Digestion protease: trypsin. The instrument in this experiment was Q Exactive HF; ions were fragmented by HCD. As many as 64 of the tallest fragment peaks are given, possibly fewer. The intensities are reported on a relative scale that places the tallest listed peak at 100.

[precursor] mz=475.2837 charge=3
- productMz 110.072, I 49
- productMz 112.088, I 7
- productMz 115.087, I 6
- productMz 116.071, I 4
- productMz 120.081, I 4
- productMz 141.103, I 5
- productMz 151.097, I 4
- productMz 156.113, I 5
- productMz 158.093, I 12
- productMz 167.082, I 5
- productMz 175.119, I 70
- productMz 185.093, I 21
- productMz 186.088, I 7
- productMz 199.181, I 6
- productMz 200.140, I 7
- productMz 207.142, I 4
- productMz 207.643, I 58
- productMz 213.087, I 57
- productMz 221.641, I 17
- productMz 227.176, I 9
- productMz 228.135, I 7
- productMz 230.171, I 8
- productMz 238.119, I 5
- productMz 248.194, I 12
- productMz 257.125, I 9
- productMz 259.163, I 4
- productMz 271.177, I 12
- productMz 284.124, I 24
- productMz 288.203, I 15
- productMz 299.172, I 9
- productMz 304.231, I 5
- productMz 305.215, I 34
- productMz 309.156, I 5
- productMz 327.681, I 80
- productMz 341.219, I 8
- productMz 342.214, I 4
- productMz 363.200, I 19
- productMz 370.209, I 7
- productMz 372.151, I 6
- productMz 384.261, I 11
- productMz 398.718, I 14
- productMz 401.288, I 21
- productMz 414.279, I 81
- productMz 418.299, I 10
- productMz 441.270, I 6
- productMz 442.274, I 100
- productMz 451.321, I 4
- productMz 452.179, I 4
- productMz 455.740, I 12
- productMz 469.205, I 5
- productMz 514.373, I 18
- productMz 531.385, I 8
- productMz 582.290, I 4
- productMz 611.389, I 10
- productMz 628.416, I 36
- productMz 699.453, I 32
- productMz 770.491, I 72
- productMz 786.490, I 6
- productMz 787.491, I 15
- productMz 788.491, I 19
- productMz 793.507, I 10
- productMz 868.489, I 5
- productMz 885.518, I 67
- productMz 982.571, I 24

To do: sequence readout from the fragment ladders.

In neutral form, the 3+ precursor at m/z 475.2837 has a mass of 1422.829 Da.

The y series is read from the C-terminus and starts from water plus a proton (19.018):
y1 175.119: +156.101 = R
y2 288.203: +113.084 = L/I
y3 401.288: +113.085 = L/I
y4 514.373: +113.085 = L/I
y5 628.416: +114.043 = N
y6 699.453: +71.037 = A
y7 770.491: +71.038 = A
y8 885.518: +115.027 = D
y9 982.571: +97.053 = P
How far from the last y ion to MH+? 441.27 = H with the terminal +304.21

The peptide (tmtpro)-HPDAANLLLR is the match, with a theoretical mass of 1422.827 Da. The masses do not tell L from I, so that choice is not read from the ladders.

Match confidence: 99%
Assignments:
175.12  y1
288.20  y2
401.29  y3
514.37  y4
628.42  y5
699.45  y6
770.49  y7
885.52  y8
982.57  y9
442.27  b1
221.64  b1^2+
327.68  b3^2+
363.20  b4^2+
398.72  b5^2+
455.74  b6^2+
158.09  y1-17
271.18  y2-17
384.26  y3-17
611.39  y5-17
868.49  y8-17
414.28  a1
185.09  internal PD-28
186.09  internal AN
199.18  internal LL-28
200.14  internal NL-28
213.09  internal PD
227.18  internal LL
228.14  internal NL
257.13  internal AAN
284.12  internal PDA
299.17  internal ANL
341.22  internal NLL
370.21  internal AANL
372.15  internal DAAN
469.21  internal PDAAN
582.29  internal PDAANL
110.07  imm(H)
112.09  imm(R-17)
305.22  intact tag